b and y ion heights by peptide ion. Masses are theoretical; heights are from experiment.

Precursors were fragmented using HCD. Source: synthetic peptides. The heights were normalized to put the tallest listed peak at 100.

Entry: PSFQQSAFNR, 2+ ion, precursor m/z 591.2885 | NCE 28
175.119 17 y1
185.092 83 b2
289.162 17 y2
332.160 29 b3
425.712 7 y7^2
436.230 27 y3
460.219 42 b4
499.246 26 y8^2
507.267 35 y4
542.762 9 y9^2
588.278 28 b5
594.299 100 y5
722.358 99 y6
746.347 12 b7
850.417 78 y7
997.485 73 y8
1084.517 74 y9

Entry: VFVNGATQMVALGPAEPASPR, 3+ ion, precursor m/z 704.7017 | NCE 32
175.119 32 y1
247.144 40 b2
264.150 3 y5^2
272.172 2 y2
346.213 5 b3
412.717 28 y8^2
441.227 3 y9^2
460.255 2 b4
527.294 100 y5
533.288 2 y11^2
588.314 5 b6
656.336 22 y6
727.373 14 y7
817.420 26 b8
824.426 77 y8
881.448 89 y9
948.461 31 b9
994.532 21 y10
1047.529 13 b10
1065.569 24 y11
1118.566 7 b11
1164.637 6 y12
1295.678 2 y13

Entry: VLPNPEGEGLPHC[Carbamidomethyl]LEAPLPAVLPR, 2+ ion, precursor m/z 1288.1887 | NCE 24
175.119 5 y1
213.160 5 b2
272.172 36 y2
385.256 19 y3
424.255 4 b4
484.324 6 y4
555.361 4 y5
650.351 9 b6
652.414 44 y6
785.432 6 y14^2
836.415 21 b8
862.551 47 y8
870.485 4 y16^2
893.436 12 b9
933.588 42 y9
963.517 10 y18^2
1006.520 91 b10
1062.631 17 y10
1076.565 34 y20^2
1175.715 13 y11
1182.112 78 y22^2
1240.632 8 b12
1335.745 14 y12
1400.663 5 b13
1513.747 7 b14
1569.857 100 y14
1642.789 10 b15
1713.827 13 b16
1739.963 10 y16

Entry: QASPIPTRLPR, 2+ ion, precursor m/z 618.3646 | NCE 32
175.119 100 y1
200.103 31 b2
272.172 17 y2
287.135 28 b3
370.232 12 y6^2
385.256 8 y3
475.301 34 y8^2
518.817 38 y9^2
554.335 8 y10^2
739.457 24 y6
949.594 23 y8
1036.626 11 y9

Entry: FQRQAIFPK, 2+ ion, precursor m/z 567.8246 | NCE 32
147.113 17 y1
244.166 100 y2
276.134 2 b2
316.169 4 b5^2
372.711 3 b6^2
391.234 20 y3
430.261 1 y7^2
432.235 7 b3
446.245 1 b7^2
494.290 2 y8^2
494.772 1 b8^2
504.318 1 y4
560.294 3 b4
575.355 1 y5
631.331 14 b5
703.414 1 y6
744.415 42 b6
859.515 1 y7
891.484 85 b7
987.573 1 y8
988.536 1 b8

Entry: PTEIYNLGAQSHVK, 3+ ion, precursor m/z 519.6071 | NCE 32
147.113 14 y1
199.108 11 b2
246.181 9 y2
299.669 4 y5^2
328.150 31 b3
335.188 6 y6^2
363.698 13 y7^2
383.240 10 y3
420.240 6 y8^2
441.234 49 b4
470.272 22 y4
477.262 2 y9^2
558.793 3 y10^2
598.331 23 y5
604.298 24 b5
615.336 2 y11^2
656.320 3 b12^2
669.368 27 y6
718.341 38 b6
726.389 100 y7
730.381 3 y13^2
839.473 14 y8
953.516 6 y9
1116.580 4 y10

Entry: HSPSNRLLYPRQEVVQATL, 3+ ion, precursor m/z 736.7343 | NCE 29
132.102 44 y1
225.098 80 b2
233.150 54 y2
432.245 10 y4
725.389 12 b12^2
789.910 21 b13^2
839.445 18 b14^2
888.979 40 b15^2
953.008 77 b16^2
988.527 74 b17^2
992.552 100 y17^2
1036.068 38 y18^2

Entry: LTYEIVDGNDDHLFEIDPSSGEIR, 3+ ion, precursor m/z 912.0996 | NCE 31
175.119 14 y1
215.139 16 b2
288.203 9 y2
373.196 4 y7^2
378.202 3 b3
417.246 2 y3
474.267 2 y4
507.245 17 b4
561.299 3 y5
620.329 3 b5
648.331 4 y6
743.346 1 b13^2
745.384 100 y7
750.378 3 y13^2
860.411 14 y8
865.405 2 y15^2
950.937 8 y17^2
973.495 9 y9
1008.451 11 y18^2
1057.985 10 y19^2
1102.537 11 y10
1114.527 7 y20^2
1179.048 4 y21^2
1249.606 19 y11
1260.580 4 y22^2
1362.690 9 y12
1372.602 3 b12
1499.749 2 y13

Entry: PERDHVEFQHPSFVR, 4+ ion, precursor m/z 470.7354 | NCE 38
175.119 31 y1
227.103 2 b2
249.619 5 b4^2
274.187 6 y2
303.174 25 y5^2
318.148 24 b5^2
367.683 16 b6^2
371.703 5 y6^2
383.204 3 b3
421.256 25 y3
432.204 39 b7^2
498.231 23 b4
505.738 14 b8^2
508.288 80 y4
569.767 5 b9^2
573.788 2 y9^2
605.341 100 y5
635.290 40 b5
638.297 2 b10^2
734.358 8 b6
742.399 13 y6
863.401 14 b7
870.458 3 y7
1010.469 8 b8
1017.526 2 y8
1138.528 10 b9

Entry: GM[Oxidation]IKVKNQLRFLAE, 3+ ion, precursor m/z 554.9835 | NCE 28
148.060 100 y1
205.064 34 b2
219.098 48 y2
318.148 8 b3
332.182 2 y3
337.207 2 b6^2
394.228 5 b7^2
438.751 1 y7^2
446.243 2 b4
458.258 5 b8^2
479.250 1 y4
495.772 3 y8^2
514.800 3 b9^2
545.312 9 b5
559.819 7 y9^2
592.850 8 b10^2
609.354 11 y10^2
635.351 13 y5
666.384 9 b11^2
673.401 32 y11^2
673.407 32 b6
722.927 49 b12^2
729.943 39 y12^2
748.435 13 y6
758.445 75 b13^2
787.449 1 b7
876.494 7 y7
990.537 3 y8
1118.632 1 y9
1217.700 1 y10